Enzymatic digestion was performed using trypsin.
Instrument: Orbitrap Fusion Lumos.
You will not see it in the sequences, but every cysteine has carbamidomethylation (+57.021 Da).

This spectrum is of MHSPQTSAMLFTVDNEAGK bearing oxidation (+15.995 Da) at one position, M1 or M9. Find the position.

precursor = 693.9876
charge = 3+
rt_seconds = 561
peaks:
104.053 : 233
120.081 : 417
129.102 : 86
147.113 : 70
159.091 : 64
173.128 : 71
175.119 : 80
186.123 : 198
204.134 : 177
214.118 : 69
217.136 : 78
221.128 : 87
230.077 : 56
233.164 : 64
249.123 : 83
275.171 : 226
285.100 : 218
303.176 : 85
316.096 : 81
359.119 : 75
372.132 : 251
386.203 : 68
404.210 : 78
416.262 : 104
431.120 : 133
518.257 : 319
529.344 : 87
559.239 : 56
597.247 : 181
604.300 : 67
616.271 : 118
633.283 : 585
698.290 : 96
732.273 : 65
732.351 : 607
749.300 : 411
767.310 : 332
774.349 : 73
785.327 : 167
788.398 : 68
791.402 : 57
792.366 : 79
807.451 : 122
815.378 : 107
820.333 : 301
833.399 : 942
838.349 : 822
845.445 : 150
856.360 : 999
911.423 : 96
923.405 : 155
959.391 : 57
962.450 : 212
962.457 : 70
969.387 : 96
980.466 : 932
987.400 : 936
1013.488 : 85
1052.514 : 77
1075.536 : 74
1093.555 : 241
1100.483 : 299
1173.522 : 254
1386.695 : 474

It is M1, and not M9, that fits b(2) at 285.100, b(3) at 372.132 and b(8) at 856.360. Site: M1. Peptide: M(+15.99)HSPQTSAMLFTVDNEAGK.

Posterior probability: 0.99
Annotation:
  104.05 imm M
  120.08 imm F
  129.10 y(1)-H2O
  147.11 y(1)
  186.12 y(2)-H2O
  204.13 y(2)
  221.13 int. FT-CO
  230.08 int. DN
  249.12 int. FT
  275.17 y(3)
  285.10 b(2)
  359.12 int. DNE
  372.13 b(3)
  386.20 y(4)-H2O
  404.21 y(4)
  518.26 y(5)
  597.25 b(5)
  616.27 int. PQTSAM
  633.28 y(6)
  698.29 b(6)
  732.35 y(7)
  767.31 b(7)-H2O
  785.33 b(7)
  792.37 b(8)-CH4SO
  833.40 y(8)
  838.35 b(8)-H2O
  856.36 b(8)
  923.41 b(9)-CH4SO
  962.46 y(9)-H2O
  969.39 b(9)-H2O
  980.47 y(9)
  987.40 b(9)
  1075.54 y(10)-H2O
  1093.56 y(10)
  1100.48 b(10)